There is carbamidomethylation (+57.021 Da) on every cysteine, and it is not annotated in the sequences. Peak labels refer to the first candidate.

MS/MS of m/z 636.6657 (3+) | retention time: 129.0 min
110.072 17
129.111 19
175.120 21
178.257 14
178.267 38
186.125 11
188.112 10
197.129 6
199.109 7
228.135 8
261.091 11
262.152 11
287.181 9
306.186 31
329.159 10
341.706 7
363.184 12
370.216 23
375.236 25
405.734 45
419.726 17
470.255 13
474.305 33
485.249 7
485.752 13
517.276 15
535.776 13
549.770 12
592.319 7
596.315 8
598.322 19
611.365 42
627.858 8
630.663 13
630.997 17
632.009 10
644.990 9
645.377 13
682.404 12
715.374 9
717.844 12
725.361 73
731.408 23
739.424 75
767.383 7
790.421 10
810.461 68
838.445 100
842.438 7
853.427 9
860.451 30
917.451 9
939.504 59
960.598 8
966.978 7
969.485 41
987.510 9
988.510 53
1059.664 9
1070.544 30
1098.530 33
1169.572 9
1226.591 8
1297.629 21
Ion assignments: 175.120 = y1 +R, 262.152 = y2 +S, 375.236 = y3 +I, 474.305 = y4 +V, 611.365 = y5 +H, 306.186 = y5^2, 682.404 = y6 +A, 341.706 = y6^2, 739.424 = y7 +G, 370.216 = y7^2, 810.461 = y8 +A, 405.734 = y8^2, 939.504 = y9 +E, 470.255 = y9^2, 1070.544 = y10 +M, 535.776 = y10^2, 592.319 = y11^2 +L, 790.421 = y15^2, 598.322 = y17^3 +GR, 329.159 = b3 +DGR, 596.315 = b6 +PVA, 725.361 = b7 +E, 363.184 = b7^2, 838.445 = b8 +L, 419.726 = b8^2, 969.485 = b9 +M, 485.249 = b9^2, 1098.530 = b10 +E, 549.770 = b10^2, 1169.572 = b11 +A, 1226.591 = b12 +G, 1297.629 = b13 +A, 717.844 = b14^2 +H, 767.383 = b15^2 +V, 630.663 = precursor-H2O^3, 630.997 = precursor-NH3^3, 197.129 = int PV, 261.091 = int ME, 110.072 = imm. H
Ranked matches:
1) DGRPVAELMEAGAHVISR - firm, 99%
Formula: C80H134N26O26S
Monoisotopic mass: 1906.9683 Da
Mass error: +3.6 ppm
From protein: Urease subunit gamma (ureA, Q2K512)
Measured neutral mass: 1906.975 Da
Order taken from the database: G2-R3, P4-A6

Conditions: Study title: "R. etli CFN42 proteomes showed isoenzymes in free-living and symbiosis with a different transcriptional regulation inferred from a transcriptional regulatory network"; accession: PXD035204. Taxonomy: Rhizobium etli CFN 42. Conditions of this sample: strain: CFN42; material: bacteroids from root nodules; setting: symbiosis with Phaseolus vulgaris; time: 18 days post-inoculation. Digestion was done with trypsin. Fragmentation: HCD; instrument: LTQ.